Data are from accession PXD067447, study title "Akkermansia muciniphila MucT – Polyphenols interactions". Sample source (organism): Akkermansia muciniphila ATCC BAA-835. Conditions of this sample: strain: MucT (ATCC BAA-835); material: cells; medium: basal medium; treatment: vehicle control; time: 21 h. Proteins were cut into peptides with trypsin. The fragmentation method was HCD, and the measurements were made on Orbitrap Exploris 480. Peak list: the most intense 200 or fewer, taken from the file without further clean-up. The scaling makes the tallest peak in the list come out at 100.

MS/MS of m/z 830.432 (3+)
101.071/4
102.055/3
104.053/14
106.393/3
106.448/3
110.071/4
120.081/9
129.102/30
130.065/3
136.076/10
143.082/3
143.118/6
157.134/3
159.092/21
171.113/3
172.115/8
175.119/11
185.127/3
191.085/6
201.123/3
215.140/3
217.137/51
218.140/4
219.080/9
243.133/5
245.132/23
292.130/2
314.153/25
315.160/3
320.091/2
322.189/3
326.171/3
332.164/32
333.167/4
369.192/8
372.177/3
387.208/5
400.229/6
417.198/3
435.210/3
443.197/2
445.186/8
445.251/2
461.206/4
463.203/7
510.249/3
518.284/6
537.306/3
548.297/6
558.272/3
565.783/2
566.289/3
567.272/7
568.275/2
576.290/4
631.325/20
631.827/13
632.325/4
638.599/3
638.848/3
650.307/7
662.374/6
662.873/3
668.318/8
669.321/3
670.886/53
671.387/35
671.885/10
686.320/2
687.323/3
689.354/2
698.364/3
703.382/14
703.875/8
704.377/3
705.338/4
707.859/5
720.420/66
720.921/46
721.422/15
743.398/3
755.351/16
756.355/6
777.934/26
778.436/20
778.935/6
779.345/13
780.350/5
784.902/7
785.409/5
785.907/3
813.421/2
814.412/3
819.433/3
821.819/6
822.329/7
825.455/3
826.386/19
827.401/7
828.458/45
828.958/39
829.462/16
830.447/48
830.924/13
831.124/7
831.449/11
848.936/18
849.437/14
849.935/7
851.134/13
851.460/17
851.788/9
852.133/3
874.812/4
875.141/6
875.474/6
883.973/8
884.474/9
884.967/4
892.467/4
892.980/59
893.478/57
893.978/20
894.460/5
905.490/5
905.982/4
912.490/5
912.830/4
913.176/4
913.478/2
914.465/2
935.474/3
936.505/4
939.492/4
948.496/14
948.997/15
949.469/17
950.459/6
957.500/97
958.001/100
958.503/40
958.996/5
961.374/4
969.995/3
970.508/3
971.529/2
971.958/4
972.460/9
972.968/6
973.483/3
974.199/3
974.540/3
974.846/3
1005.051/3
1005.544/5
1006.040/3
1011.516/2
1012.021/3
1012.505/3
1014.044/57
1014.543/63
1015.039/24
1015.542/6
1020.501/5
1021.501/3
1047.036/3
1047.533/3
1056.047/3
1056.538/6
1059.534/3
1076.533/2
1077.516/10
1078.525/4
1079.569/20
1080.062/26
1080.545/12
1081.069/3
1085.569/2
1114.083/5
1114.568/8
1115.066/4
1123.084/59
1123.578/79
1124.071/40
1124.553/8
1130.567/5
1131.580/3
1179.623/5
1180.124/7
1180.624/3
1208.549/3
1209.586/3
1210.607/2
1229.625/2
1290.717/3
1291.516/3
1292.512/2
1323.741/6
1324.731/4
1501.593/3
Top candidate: MLSMLEETDVPGLGTQLRELTR (0.99)
Theoretical neutral mass: 2488.2665 Da
Backbone bonds with an ion: 12 of 21
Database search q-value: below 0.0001
Neutral mass: 2488.274 Da
Identified fragments: 175.12: y1, 537.31: y9 2+, 670.89: y12 2+, 720.42: y13 2+, 777.93: y14 2+, 828.46: y15 2+, 892.98: y16 2+, 957.50: y17 2+, 1014.04: y18 2+, 1079.57: y19 2+, 1123.08: y20 2+, 1179.62: y21 2+, 245.13: b2, 332.16: b3, 463.20: b4, 576.29: b5, 705.34: b6, 1323.74: y12-NH3, 662.37: y12-NH3 2+, 883.97: y16-H2O 2+, 948.50: y17-H2O 2+, 1114.08: y20-H2O 2+, 1114.57: y20-NH3 2+, 314.15: b3-H2O, 558.27: b5-H2O, 687.32: b6-H2O, 217.14: a2, 435.21: a4, 548.30: a5, 143.12: internal GL-CO, 171.11: internal GL, 191.09: internal SM-CO, 201.12: internal LS, 215.14: internal LT, 219.08: internal SM, 243.13: internal LE, 372.18: internal LEE, 445.25: internal LSML, 461.21: internal SMLE, 101.07: imm Q, 102.06: imm E, 104.05: imm M, 218.14: a2 M+1, 315.16: b3-H2O M+1, 333.17: b3 M+1, 662.87: y12-NH3 2+ M+1, 671.39: y12 2+ M+1, 671.89: y12 2+ M+2, 720.92: y13 2+ M+1, 721.42: y13 2+ M+2, 778.44: y14 2+ M+1, 778.94: y14 2+ M+2, 828.96: y15 2+ M+1, 829.46: y15 2+ M+2, 884.47: y16-H2O 2+ M+1, 893.48: y16 2+ M+1, 893.98: y16 2+ M+2, 949.00: y17-H2O 2+ M+1, 958.00: y17 2+ M+1, 958.50: y17 2+ M+2, 959.00: y17 2+ M+3, 1014.54: y18 2+ M+1, 1015.04: y18 2+ M+2, 1015.54: y18 2+ M+3, 1080.06: y19 2+ M+1, 1115.07: y20-NH3 2+ M+1, 1123.58: y20 2+ M+1, 1124.07: y20 2+ M+2, 1180.12: y21 2+ M+1, 1180.62: y21 2+ M+2
Looks chimeric with: KTLNPRDPESAPVYQLETAMGAGIECFPGAR (4+, m/z 830.42): 400.23: y4, 650.31: y6, 825.46: b7, 1077.52: y11, 1208.55: y12